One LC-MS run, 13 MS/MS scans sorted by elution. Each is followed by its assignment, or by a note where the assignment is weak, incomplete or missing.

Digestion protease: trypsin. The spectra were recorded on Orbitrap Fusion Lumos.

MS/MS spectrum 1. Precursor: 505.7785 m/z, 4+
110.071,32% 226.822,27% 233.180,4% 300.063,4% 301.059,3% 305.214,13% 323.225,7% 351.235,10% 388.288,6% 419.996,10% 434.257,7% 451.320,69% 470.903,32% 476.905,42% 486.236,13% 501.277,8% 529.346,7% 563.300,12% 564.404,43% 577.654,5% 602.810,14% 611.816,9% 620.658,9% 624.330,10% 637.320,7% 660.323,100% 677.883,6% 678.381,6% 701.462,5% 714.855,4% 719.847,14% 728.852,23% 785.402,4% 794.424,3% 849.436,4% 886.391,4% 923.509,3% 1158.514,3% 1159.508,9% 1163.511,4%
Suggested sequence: (tmtpro)-EELERENN(deam)HLK(tmtpro)
Confidence: 90%
Next best: (tmtpro)-EELEREN(deam)NHLK(tmtpro) 5%
Localization is not certain.
Precursor error: -1.6 ppm
Interpreted peaks, assuming the first: y1 451.320, y2 564.404, y3 701.462, y3(2+) 351.235, b1 434.257, b2 563.300, b7(2+) 602.810, b8(2+) 660.323, b9(2+) 728.852, b9(3+) 486.236, b10(2+) 785.402, b9-18(2+) 719.847, prec-18(4+) 501.277, H immonium 110.071, intact tag 305.214

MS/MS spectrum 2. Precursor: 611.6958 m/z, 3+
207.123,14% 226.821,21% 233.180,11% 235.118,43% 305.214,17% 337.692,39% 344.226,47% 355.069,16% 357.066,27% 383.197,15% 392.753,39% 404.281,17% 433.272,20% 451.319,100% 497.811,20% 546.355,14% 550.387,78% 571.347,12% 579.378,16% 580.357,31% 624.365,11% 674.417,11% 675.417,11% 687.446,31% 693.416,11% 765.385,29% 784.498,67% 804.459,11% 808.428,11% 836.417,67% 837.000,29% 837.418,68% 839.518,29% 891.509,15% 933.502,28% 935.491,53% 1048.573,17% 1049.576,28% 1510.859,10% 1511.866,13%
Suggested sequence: (tmtpro)-VGSC(cam)GAVLPHVK(tmtpro) as its M+1 isotope
Confidence: 99%
Interpreted peaks: y1 451.319, y2 550.387, y3 687.446, y3(2+) 344.226, y4 784.498, y4(2+) 392.753, b1 404.281, b5 765.385, b6 836.417, b7 935.491, b8 1048.573, a6 808.428, int. PH-28 207.123, int. PH 235.118, intact tag 305.214, b6 iso1 837.418, b8 iso1 1049.576

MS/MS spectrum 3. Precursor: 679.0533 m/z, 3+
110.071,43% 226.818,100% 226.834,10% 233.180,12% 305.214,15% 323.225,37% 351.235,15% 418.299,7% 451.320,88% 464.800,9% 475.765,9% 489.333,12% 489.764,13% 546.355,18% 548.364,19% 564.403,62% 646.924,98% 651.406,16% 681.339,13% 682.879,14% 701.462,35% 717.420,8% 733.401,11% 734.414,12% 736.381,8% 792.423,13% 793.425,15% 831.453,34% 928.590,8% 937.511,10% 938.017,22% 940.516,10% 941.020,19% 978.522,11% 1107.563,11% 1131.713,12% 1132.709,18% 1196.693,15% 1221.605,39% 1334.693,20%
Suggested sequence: (tmtpro)-QISTN(-nh3)FENIHLK(tmtpro)
Confidence: 65%
Interpreted peaks: y1 451.320, y2 564.403, y3 701.462, y3(2+) 351.235, y5 928.590, y5(2+) 464.800, b2 546.355, b5 831.453, b6 978.522, b7 1107.563, b8 1221.605, b9 1334.693, b10(2+) 736.381, y11-17(2+) 793.425, H immonium 110.071, intact tag 305.214

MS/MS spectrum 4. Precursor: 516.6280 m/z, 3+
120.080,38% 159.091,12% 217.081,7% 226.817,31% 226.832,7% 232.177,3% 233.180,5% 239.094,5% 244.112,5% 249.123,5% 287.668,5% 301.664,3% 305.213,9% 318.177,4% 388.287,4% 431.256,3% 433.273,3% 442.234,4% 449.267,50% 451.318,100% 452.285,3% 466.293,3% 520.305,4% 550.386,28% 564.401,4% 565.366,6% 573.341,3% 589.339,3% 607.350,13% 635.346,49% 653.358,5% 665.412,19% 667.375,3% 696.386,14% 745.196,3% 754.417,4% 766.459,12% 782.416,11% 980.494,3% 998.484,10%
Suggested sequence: unidentified

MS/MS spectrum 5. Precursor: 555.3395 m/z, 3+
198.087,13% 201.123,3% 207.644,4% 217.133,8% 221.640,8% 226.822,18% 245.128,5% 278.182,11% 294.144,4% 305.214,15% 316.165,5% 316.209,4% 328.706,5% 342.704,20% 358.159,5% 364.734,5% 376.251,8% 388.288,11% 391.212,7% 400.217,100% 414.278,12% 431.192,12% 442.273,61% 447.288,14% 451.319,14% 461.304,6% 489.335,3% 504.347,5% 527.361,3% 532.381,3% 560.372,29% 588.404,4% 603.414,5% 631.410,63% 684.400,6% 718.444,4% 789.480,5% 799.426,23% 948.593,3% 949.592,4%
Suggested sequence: none found

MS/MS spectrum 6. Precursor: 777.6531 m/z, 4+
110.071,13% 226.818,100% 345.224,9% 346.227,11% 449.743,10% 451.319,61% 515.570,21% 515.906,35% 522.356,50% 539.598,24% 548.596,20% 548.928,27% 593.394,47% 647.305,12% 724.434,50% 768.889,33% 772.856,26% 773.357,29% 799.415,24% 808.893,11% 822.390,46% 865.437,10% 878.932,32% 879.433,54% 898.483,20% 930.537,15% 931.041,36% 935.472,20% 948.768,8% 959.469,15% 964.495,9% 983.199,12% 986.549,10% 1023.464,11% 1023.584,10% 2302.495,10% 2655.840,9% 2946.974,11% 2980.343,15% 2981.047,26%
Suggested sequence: (tmtpro)-MDNFC(cam)HIAHNVIIGENNVMAAK(tmtpro) as its M+1 isotope
Confidence: 90%
Interpreted peaks: y1 451.319, y2 522.356, y3 593.394, y4 724.434, b8(2+) 647.305, b10(2+) 772.856, b10(3+) 515.570, b11(2+) 822.390, b11(3+) 548.596, b12(2+) 878.932, b13(2+) 935.472, H immonium 110.071, b10(3+) iso1 515.906, b11(3+) iso1 548.928, b10(2+) iso1 773.357, b12(2+) iso1 879.433

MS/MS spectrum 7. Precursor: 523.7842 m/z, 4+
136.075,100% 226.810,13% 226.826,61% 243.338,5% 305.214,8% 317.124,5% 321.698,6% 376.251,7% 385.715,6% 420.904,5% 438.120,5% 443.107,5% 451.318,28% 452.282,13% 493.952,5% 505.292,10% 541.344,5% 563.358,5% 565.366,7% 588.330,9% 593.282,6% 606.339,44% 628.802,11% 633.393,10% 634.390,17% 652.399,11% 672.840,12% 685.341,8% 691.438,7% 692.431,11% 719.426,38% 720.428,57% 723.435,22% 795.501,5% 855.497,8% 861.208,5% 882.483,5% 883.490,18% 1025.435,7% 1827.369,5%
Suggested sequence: (tmtpro)-FLSALAGENDPEAK(tmtpro) with a sodium ion in place of a proton (+21.982 Da); the site is not settled
Confidence: 90%
Interpreted peaks: y1 451.318, y8(2+) 593.282, y9(2+) 628.802, y10(2+) 685.341, b1 452.282, b2 565.366, b3 652.399, b4 723.435, y3-18 633.393, b3-18 634.390, int. GE(na)ND 438.120, intact tag 305.214

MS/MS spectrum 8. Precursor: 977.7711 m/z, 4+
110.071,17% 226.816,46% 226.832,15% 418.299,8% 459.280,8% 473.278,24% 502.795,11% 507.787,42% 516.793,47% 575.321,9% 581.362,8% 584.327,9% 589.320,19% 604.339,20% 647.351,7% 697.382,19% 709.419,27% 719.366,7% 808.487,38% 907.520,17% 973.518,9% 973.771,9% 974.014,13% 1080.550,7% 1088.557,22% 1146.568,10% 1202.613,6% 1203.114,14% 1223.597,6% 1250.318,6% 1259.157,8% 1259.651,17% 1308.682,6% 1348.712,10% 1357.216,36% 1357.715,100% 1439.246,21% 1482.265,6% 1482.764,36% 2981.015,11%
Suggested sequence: (tmtpro)-IYQVHSYPVLLDQGTRPTNVVNQYVDITQSR
Confidence: 85%
Precursor error: +0.0 ppm
Interpreted peaks: y5 604.339, y6 719.366, y10 1223.597, y19(2+) 1088.557, y21(2+) 1202.613, y22(2+) 1259.157, y23(2+) 1308.682, y24(2+) 1357.216, y26(2+) 1482.265, b1 418.299, b2 581.362, b3 709.419, b4 808.487, b5(2+) 473.278, b6(2+) 516.793, y24-17(2+) 1348.712, b6-18(2+) 507.787, b7-18(2+) 589.320, prec-17(4+) 973.518, H immonium 110.071, prec-17(4+) iso1 973.771, prec-17(4+) iso2 974.014, y21(2+) iso1 1203.114, y22(2+) iso1 1259.651, y24(2+) iso1 1357.715

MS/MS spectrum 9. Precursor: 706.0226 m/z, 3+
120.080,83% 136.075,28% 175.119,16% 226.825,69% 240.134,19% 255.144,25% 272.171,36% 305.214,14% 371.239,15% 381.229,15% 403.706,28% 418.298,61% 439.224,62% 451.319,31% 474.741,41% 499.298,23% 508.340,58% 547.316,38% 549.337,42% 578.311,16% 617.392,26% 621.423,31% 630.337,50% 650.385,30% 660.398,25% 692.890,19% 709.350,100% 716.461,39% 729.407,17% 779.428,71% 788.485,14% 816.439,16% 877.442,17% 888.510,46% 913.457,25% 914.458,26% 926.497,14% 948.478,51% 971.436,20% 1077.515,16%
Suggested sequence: (tmtpro)-LMTEFNYN(-nh3)SVMQVPR
Confidence: 55%
Next best: (tmtpro)-LMTEFN(-nh3)YNSVMQVPR 20%
Localization is not certain.
Interpreted peaks, assuming the first: y1 175.119, y2 272.171, y3 371.239, y4 499.298, y5 630.337, y6 729.407, y7 816.439, y8 913.457, b1 418.298, b2 549.337, b3 650.385, b4 779.428, b5 926.497, y2-17 255.144, F immonium 120.080, Y immonium 136.075, intact tag 305.214, y8 iso1 914.458

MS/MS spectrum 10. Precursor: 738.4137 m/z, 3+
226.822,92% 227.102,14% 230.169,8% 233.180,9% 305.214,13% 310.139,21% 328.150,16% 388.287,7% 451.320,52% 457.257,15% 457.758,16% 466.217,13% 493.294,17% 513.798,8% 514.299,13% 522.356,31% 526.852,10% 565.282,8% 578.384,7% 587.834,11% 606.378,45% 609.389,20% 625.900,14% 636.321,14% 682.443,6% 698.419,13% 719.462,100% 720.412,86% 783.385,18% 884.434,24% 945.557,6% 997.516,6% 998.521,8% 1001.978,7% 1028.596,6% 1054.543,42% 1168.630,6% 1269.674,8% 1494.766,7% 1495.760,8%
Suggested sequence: (tmtpro)-STILPETIGLTFAVHN(-nh3)GR
Confidence: 70%
Interpreted peaks: y4 466.217, y5 565.282, y6 636.321, y7 783.385, y8 884.434, y9 997.516, y10 1054.543, y14 1494.766, b2 493.294, b3 606.378, b4 719.462, b6 945.557, b7-18 1028.596, a3 578.384, int. PET-18 310.139, int. PET 328.150, intact tag 305.214, y14 iso1 1495.760

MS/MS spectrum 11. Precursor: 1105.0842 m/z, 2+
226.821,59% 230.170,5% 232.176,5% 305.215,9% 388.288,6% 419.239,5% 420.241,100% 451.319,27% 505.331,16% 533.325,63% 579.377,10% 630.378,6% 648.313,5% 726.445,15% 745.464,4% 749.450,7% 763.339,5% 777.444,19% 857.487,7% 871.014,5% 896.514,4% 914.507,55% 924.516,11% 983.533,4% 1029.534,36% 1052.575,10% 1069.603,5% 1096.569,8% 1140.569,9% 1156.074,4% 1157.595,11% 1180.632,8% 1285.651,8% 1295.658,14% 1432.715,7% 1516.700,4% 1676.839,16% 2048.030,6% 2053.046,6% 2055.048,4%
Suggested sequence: (tmtpro)-DIPFFQQN(deam)GMFQK(tmtpro)
Confidence: 99%
Precursor error: +0.2 ppm
Interpreted peaks: y1 451.319, y2 579.377, y3 726.445, y4 857.487, y5 914.507, y6 1029.534, y7 1157.595, y8 1285.651, y9 1432.715, y11 1676.839, b1 420.241, b2 533.325, b3 630.378, b4 777.444, b5 924.516, b6 1052.575, b7 1180.632, b8 1295.658, y7-17 1140.569, a2 505.331, a4 749.450, a5 896.514, prec-17(2+) 1096.569, int. PFFQQ 648.313, int. PFFQQN(deam) 763.339, intact tag 305.215

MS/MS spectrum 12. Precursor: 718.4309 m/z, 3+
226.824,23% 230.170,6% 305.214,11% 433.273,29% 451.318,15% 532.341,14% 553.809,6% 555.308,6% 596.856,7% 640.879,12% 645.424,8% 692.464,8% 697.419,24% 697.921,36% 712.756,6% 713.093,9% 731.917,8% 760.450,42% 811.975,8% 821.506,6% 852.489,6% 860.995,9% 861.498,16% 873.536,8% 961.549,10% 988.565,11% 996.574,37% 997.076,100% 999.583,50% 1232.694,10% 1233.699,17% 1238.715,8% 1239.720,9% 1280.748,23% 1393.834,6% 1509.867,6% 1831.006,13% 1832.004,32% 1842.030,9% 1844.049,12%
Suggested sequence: (tmtpro)-QVIDIPNLIELQK(tmtpro) and a sodium ion in place of a proton (+21.982 Da), position not fixed by the fragments
Confidence: 90%
Interpreted peaks: y1 451.318, y3 692.464, y8 1280.748, y8(2+) 640.879, y9 1393.834, y9(2+) 697.419, b1 433.273, b2 532.341, b3 645.424, b4 760.450, b5 873.536, y12-17(2+) 852.489, prec-17(3+) 712.756, intact tag 305.214, y9(2+) iso1 697.921, prec-17(3+) iso1 713.093

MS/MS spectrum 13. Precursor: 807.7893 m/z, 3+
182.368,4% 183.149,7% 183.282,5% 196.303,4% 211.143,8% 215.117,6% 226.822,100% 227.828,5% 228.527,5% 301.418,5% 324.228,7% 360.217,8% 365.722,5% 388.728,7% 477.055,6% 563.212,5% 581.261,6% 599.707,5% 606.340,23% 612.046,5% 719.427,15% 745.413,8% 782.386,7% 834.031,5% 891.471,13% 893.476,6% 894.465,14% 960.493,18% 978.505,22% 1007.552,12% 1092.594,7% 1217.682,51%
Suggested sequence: (tmtpro)-TQ(deam)ALGDSIIPIIITVYQDR
Confidence: 85%
Precursor error: -1.1 ppm
Interpreted peaks: y4 581.261, y7 894.465, y8 1007.552, y10 1217.682, b3 606.340, b4 719.427, b6 891.471, b7 978.505, b7-18 960.493, int. IP-28 183.149, int. IP 211.143, int. IIP 324.228